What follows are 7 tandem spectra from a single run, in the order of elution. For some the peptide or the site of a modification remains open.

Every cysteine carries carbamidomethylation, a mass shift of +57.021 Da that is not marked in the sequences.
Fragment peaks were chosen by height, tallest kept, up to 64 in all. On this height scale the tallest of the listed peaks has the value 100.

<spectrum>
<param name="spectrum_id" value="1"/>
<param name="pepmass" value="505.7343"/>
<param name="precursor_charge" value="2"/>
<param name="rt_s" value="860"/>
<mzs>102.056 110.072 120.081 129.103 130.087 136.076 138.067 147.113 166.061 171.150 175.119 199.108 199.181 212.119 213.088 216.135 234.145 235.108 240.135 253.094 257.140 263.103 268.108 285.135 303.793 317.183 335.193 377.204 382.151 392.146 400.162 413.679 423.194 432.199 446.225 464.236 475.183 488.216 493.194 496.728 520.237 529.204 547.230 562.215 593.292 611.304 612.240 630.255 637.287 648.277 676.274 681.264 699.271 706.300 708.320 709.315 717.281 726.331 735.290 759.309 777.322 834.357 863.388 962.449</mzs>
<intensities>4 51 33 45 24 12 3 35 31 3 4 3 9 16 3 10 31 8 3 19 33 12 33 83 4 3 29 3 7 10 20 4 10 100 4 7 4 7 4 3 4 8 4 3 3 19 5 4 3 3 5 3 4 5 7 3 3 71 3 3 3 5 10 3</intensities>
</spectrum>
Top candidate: FHDETAYK (fairly high)
Precursor error: +3.5 ppm | Bonds covered: 6 of 7 | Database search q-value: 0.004 | Stretches of unproven order: A6-Y7
Peak annotations: E immonium = 102.056 | H immonium = 110.072 | F immonium = 120.081 | y1-H2O = 129.103 | y1-NH3 = 130.087 | Y immonium = 136.076 | y1 = 147.113 | internal-AY = 235.108 | internal-HD = 253.094 | a2 = 257.140 | b2 = 285.135 | b3-H2O = 382.151 | b3 = 400.162 | y7-H2O^2 = 423.194 | y7^2 = 432.199 | precursor-H2O^2 = 496.728 | b4 = 529.204 | y5-H2O = 593.292 | y5 = 611.304 | b5-H2O = 612.240 | b5 = 630.255 | y6-H2O = 708.320 | y6 = 726.331 | y7 = 863.388

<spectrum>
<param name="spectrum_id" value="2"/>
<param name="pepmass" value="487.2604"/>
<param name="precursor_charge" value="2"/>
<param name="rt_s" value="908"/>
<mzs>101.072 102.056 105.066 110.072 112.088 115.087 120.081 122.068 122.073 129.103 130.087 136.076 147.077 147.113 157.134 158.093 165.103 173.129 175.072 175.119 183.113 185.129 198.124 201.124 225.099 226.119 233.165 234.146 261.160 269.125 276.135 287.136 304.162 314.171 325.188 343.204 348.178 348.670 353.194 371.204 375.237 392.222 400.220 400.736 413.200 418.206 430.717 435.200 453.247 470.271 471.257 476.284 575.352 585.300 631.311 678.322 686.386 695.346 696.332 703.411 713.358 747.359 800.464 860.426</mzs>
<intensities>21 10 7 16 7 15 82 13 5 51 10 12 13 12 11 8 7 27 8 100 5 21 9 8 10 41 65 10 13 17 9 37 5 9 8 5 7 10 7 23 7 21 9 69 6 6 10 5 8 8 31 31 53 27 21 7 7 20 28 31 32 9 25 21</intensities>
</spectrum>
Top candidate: LFQVDHSK (fairly high)
Precursor error: +3.5 ppm | Bonds covered: 6 of 7 | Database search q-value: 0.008 | Stretches of unproven order: V4-D5
Peak annotations: Q immonium = 101.072 | H immonium = 110.072 | F immonium = 120.081 | y1-H2O = 129.103 | y1-NH3 = 130.087 | y1 = 147.113 | a2 = 233.165 | y2 = 234.146 | b2 = 261.160 | y6-H2O^2 = 348.178 | y6-NH3^2 = 348.670 | y3-H2O = 353.194 | y3 = 371.204 | y7^2 = 430.717 | b4-NH3 = 471.257 | y5 = 585.300 | y6-H2O = 695.346 | y6-NH3 = 696.332 | y6 = 713.358 | y7 = 860.426

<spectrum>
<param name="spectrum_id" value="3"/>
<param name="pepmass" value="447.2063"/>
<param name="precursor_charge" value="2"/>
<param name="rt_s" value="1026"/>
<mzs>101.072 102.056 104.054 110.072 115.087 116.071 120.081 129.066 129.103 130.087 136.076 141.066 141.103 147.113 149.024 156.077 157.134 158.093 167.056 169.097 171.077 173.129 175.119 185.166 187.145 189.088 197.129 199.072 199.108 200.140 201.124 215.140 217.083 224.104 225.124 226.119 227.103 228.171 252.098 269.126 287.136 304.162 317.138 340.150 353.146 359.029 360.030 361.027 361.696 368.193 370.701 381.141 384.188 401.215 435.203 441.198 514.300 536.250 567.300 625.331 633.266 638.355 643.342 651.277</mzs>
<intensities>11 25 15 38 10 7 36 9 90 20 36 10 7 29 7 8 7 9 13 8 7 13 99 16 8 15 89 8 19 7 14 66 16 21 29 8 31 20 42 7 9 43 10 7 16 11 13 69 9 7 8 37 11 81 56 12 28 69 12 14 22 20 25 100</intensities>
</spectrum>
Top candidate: ELDTMER (fairly high)
Precursor error: +2.3 ppm | Bonds covered: 5 of 6 | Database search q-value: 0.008 | Stretches of unproven order: E1-L2
Peak annotations: a1 = 102.056 | M immonium = 104.054 | y1-NH3 = 158.093 | y1 = 175.119 | a2 = 215.140 | b2-H2O = 225.124 | y2-NH3 = 287.136 | y2 = 304.162 | y5-H2O^2 = 317.138 | b3-H2O = 340.150 | y3 = 435.203 | b4-H2O = 441.198 | y4 = 536.250 | y5-H2O = 633.266 | y5 = 651.277

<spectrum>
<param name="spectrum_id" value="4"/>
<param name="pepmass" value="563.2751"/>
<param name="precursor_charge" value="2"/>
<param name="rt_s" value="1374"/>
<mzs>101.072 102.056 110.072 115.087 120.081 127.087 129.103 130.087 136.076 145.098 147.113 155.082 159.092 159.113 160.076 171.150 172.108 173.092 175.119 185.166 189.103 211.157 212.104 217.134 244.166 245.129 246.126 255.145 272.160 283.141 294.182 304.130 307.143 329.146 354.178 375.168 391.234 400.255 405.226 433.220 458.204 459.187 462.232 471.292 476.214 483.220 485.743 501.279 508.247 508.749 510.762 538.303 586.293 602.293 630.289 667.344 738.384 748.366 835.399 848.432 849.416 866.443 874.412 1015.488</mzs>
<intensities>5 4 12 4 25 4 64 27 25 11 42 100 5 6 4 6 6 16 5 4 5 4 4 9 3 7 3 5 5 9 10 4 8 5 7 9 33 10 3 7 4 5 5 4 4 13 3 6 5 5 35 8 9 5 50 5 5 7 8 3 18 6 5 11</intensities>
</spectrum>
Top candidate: no peptide assigned

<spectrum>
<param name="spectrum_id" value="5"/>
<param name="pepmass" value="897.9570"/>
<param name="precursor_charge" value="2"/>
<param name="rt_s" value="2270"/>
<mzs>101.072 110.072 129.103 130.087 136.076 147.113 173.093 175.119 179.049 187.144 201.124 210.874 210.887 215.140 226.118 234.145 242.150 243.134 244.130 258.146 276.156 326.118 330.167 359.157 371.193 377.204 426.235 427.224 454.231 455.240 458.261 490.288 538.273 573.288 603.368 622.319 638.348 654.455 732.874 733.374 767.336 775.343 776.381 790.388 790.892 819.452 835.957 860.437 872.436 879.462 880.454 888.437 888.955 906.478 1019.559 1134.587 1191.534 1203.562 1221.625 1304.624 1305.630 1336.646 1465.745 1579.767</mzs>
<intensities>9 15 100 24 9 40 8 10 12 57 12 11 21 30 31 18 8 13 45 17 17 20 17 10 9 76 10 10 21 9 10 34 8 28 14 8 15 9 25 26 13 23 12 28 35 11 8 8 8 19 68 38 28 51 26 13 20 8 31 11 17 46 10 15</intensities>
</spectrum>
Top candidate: none found

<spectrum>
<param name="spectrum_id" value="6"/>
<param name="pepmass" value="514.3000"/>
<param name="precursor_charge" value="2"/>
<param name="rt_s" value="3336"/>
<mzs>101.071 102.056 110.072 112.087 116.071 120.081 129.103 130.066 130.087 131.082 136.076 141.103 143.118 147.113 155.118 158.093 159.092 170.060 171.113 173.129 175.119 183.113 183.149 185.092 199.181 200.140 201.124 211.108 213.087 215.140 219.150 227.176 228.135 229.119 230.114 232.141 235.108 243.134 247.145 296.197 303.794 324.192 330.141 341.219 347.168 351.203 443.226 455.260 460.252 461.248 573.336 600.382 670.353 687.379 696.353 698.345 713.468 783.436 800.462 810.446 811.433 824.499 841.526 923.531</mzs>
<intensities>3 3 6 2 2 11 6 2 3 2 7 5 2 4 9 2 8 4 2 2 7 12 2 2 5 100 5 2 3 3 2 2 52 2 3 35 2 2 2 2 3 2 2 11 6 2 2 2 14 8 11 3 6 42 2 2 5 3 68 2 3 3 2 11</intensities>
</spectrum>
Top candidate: VQLNIANQK (low)
Peak annotations: Q immonium = 101.071 | y1-H2O = 129.103 | y1-NH3 = 130.087 | y1 = 147.113 | a2 = 200.140 | b2-NH3 = 211.108 | b2 = 228.135 | b3-NH3 = 324.192 | b3 = 341.219 | y4-NH3 = 443.226 | b4 = 455.260 | y4 = 460.252 | y5 = 573.336 | y6-NH3 = 670.353 | y6 = 687.379 | y7-NH3 = 783.436 | y7 = 800.462

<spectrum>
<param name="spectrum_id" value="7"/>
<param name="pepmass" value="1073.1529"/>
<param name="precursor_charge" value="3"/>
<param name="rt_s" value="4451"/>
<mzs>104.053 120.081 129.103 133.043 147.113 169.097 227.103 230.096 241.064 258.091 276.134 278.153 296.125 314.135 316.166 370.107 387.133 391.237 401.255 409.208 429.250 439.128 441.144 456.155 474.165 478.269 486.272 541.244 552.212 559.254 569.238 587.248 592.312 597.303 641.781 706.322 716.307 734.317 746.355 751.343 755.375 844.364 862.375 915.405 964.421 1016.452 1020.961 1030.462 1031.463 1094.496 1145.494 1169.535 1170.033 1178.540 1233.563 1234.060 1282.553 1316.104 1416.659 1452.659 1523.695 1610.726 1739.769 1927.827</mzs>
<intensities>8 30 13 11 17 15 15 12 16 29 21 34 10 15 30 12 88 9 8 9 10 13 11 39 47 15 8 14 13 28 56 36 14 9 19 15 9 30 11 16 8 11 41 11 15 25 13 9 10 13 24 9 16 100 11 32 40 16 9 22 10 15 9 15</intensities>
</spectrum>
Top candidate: unassigned

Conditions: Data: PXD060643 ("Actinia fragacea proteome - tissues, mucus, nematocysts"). Origin (species): Actinia fragacea. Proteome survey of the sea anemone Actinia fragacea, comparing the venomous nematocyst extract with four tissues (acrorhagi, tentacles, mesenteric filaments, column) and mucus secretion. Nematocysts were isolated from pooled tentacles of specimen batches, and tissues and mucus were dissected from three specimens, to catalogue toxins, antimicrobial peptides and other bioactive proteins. Experimental condition: extract: SDT buffer protein extract, trypsin digest. Peptides were generated by digestion with trypsin. The spectra come from Q Exactive HF, and fragmentation was by HCD.